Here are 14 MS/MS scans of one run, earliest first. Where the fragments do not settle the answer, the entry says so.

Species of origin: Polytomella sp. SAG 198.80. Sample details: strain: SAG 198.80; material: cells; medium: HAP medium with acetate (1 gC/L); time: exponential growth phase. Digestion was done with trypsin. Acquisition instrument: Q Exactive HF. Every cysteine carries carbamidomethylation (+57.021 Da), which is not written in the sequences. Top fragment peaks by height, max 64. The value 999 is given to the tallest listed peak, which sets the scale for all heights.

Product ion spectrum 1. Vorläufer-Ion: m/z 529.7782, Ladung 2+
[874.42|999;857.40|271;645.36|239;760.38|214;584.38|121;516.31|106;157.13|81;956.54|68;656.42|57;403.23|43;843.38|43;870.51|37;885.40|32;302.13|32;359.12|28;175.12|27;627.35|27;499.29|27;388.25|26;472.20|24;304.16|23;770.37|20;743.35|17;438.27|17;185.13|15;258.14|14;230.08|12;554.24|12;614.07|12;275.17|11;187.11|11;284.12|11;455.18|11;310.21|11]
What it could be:
* AINDELVER - confident
Monoisotopic mass: 1057.5404 Da
Matched intensity: 80%
Protein: H(+)-transporting two-sector ATPase (PPAR00522_LOCUS7494, A0A6U0VAK8)
Protein positions: 596-604
Precursor neutral mass: 1057.542 Da
Assignments: 157.13 = a2; 175.12 = y1; 185.13 = b2; 230.08 = internal ND; 304.16 = y2; 359.12 = internal NDE; 403.23 = y3; 472.20 = internal INDE; 499.29 = y4-NH3; 516.31 = y4; 627.35 = y5-H2O; 645.36 = y5; 743.35 = y6-NH3; 760.38 = y6; 857.40 = y7-NH3; 874.42 = y7
Looks chimeric with: VSDVAPVLQK (2+), giving 187.11 = b2; 275.17 = y2; 302.13 = b3; 388.25 = y3; 584.38 = y5; 956.54 = y9

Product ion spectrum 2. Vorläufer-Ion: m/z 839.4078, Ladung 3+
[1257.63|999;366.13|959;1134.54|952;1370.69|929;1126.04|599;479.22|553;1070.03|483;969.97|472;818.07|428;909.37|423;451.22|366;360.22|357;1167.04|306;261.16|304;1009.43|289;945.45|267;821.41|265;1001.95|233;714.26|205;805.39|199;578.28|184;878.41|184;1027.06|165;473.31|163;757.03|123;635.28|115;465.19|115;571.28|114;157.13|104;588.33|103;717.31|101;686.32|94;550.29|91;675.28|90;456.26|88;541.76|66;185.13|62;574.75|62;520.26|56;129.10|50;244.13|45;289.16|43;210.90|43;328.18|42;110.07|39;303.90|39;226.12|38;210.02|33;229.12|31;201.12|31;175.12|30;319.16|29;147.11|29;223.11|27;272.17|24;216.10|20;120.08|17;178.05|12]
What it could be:
* AIESITLDREEIHMKDDM(ox)TPR - probable
Monoisotopic mass: 2515.2047 Da
Matched intensity: 27%
Precursor neutral mass: 2515.202 Da
Assignments: 110.07 = imm(H); 157.13 = a2; 175.12 = y1; 185.13 = b2; 272.17 = y2; 456.26 = y4-CH4SO; 520.26 = y4; 571.28 = y5-CH4SO; 635.28 = y5; 686.32 = y11-NH3^2; 818.07 = precursor-CH4SO^3; 878.41 = y7; 969.97 = y16-CH4SO^2; 1001.95 = y16^2; 1009.43 = y8; 1257.63 = b11

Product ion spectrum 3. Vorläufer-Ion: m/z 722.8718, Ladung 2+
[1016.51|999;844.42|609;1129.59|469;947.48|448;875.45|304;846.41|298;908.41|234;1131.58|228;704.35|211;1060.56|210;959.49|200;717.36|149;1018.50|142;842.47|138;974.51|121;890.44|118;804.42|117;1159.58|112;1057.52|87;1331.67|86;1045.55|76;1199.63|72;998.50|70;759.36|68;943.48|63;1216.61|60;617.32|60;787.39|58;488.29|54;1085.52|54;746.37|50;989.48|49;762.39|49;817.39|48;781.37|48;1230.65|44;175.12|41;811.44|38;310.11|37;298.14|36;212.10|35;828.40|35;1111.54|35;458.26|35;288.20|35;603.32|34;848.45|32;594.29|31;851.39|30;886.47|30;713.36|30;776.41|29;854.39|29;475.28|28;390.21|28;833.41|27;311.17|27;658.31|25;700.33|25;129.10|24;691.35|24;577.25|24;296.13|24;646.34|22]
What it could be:
* GGAGAALGGAATNVMAR - probable
Monoisotopic mass: 1443.7252 Da
Matched intensity: 17%
Protein: Bystin (PPAR00522_LOCUS11729, A0A7S0YKP1)
Protein positions: 485-501
Precursor neutral mass: 1443.729 Da
Assignments: 175.12 = y1; 296.13 = b5-H2O; 594.29 = b9-H2O; 691.35 = y6; 762.39 = y7; 890.44 = y9; 947.48 = y10; 1060.56 = y11; 1131.58 = y12

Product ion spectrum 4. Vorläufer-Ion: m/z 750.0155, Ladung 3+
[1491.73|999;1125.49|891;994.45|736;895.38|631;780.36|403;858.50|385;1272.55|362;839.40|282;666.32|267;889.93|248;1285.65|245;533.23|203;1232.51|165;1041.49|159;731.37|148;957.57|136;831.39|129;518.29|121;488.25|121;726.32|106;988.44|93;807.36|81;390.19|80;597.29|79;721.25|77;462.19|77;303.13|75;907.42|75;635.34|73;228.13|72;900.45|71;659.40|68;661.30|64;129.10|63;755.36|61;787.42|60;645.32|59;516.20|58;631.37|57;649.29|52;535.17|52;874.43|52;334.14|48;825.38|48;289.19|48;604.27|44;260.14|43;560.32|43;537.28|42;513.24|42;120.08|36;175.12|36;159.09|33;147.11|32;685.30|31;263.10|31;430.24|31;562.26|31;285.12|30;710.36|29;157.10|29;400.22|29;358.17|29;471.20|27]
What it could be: no confident match
Precursor neutral mass: 2247.025 Da

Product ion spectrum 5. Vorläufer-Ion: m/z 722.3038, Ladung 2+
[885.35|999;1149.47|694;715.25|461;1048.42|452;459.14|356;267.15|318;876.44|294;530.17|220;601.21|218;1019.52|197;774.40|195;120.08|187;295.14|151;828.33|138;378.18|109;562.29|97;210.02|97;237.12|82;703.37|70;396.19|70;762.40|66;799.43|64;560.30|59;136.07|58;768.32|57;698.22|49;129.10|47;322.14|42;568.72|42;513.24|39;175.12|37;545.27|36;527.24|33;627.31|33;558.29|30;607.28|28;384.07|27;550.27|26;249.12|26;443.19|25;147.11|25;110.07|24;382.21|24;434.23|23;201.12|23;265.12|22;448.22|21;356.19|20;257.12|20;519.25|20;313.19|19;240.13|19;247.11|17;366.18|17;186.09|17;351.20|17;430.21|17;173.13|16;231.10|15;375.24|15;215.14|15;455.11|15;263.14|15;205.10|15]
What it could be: no confident match
Precursor neutral mass: 1442.593 Da

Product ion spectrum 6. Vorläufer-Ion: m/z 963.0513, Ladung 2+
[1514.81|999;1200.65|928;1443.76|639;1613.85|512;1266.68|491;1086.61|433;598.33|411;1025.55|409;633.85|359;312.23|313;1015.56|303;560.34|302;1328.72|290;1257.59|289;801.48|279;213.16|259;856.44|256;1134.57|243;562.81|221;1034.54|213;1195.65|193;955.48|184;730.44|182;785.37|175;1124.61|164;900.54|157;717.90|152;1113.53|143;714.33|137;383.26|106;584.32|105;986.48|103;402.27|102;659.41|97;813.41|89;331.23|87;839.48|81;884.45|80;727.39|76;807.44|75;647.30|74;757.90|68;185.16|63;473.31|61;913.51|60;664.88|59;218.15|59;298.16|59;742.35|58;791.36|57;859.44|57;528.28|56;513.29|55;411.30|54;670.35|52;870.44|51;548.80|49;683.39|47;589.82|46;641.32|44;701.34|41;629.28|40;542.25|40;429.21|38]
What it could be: not identified
Precursor neutral mass: 1924.088 Da

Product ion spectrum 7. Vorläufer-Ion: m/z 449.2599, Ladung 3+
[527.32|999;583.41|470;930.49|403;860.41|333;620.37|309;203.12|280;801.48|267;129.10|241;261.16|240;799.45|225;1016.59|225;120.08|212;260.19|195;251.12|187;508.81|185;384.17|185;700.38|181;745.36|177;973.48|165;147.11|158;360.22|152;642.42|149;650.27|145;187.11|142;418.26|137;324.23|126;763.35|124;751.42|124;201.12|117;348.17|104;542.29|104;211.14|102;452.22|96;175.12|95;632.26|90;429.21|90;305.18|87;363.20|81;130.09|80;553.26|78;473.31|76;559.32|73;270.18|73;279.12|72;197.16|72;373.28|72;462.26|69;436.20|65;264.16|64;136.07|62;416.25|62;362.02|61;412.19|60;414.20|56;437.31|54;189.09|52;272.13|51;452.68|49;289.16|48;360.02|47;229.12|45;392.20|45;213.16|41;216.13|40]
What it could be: unidentified
Precursor neutral mass: 1344.758 Da

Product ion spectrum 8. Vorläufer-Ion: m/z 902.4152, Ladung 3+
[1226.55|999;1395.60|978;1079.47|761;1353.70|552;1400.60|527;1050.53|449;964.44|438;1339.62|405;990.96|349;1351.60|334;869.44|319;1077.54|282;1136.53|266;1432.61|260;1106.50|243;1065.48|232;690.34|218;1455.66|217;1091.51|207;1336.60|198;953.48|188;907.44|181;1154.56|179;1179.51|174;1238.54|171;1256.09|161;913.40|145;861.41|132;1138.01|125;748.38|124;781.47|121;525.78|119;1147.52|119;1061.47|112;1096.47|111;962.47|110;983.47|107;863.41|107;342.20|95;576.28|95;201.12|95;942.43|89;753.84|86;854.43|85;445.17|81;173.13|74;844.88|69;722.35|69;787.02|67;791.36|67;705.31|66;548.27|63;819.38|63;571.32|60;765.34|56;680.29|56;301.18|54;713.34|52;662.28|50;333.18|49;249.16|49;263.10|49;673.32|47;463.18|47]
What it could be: none found
Precursor neutral mass: 2704.224 Da

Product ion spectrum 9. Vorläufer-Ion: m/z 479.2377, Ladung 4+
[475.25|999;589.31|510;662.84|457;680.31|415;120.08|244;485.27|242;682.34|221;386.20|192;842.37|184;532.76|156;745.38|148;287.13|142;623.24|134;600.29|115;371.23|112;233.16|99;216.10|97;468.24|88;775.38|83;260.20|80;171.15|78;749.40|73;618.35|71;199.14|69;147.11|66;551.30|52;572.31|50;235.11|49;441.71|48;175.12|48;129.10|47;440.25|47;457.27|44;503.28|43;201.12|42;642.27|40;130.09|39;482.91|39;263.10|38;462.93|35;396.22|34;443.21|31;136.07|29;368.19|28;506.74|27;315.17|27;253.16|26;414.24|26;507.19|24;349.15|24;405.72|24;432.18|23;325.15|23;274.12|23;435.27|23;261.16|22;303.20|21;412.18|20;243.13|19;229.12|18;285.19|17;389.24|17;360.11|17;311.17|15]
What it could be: no reliable match
Precursor neutral mass: 1912.922 Da

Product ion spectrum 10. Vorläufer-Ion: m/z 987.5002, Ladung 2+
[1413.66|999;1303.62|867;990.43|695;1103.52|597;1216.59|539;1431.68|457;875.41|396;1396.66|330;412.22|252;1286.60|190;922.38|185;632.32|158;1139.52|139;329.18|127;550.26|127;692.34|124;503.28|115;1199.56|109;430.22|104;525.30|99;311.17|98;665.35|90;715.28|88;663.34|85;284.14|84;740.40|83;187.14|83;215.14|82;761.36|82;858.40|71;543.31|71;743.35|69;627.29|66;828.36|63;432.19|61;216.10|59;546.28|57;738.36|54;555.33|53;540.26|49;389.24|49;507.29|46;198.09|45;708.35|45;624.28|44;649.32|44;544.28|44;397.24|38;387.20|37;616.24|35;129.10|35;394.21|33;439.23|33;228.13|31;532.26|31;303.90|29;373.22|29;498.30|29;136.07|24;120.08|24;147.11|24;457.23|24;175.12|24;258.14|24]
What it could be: no reliable match
Precursor neutral mass: 1972.986 Da

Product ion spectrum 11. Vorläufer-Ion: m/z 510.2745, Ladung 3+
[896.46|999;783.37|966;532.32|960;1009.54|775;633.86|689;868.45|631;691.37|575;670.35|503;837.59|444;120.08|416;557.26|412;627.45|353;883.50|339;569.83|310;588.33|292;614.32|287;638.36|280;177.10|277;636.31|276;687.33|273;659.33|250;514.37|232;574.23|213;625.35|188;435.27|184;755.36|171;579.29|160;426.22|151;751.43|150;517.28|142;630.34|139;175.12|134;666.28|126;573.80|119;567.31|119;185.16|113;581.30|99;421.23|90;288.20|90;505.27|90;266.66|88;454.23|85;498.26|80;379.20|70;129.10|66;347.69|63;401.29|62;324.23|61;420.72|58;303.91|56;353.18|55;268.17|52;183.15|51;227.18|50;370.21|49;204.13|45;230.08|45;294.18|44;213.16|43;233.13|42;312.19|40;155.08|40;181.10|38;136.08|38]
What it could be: no reliable match
Precursor neutral mass: 1527.802 Da

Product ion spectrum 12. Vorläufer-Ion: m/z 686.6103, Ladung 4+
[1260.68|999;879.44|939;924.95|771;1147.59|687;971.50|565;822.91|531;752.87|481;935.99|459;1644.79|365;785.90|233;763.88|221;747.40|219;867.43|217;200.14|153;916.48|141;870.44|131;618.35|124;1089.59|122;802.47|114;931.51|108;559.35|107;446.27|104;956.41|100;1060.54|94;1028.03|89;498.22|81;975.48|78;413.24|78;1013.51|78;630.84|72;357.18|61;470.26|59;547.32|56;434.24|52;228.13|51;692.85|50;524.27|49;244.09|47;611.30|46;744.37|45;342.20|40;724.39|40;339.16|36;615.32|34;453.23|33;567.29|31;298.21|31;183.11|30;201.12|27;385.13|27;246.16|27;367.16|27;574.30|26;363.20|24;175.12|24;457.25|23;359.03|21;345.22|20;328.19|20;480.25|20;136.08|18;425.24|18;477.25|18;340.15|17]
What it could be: none found
Precursor neutral mass: 2742.412 Da

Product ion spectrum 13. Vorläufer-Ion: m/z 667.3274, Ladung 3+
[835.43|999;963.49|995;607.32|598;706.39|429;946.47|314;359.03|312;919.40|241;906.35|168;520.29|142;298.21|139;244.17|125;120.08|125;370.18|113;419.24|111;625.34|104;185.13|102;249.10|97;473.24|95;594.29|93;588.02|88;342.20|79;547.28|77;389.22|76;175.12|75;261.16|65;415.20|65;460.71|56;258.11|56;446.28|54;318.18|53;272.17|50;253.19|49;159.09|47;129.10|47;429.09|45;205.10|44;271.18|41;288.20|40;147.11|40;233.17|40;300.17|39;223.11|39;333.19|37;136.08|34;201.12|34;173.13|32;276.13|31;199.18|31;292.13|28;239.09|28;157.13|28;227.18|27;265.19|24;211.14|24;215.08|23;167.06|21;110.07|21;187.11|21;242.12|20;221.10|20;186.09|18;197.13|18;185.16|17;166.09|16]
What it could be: unidentified
Precursor neutral mass: 1998.960 Da

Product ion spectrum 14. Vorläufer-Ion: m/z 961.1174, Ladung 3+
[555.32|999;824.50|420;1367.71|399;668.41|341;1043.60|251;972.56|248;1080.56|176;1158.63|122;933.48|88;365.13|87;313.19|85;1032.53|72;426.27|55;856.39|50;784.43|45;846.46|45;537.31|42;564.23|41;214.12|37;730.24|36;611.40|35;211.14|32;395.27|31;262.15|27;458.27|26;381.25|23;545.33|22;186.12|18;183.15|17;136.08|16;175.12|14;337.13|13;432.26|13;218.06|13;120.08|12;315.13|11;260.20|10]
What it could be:
* CGFATSQEAYDNAVSSLFSSLDRVEK - possible
Precursor neutral mass: 2880.330 Da
Assignments: 120.08 = imm(F); 136.08 = imm(Y); 218.06 = b2; 337.13 = a3; 365.13 = b3; 846.46 = y7; 933.48 = y8; 1080.56 = y9; 1367.71 = y12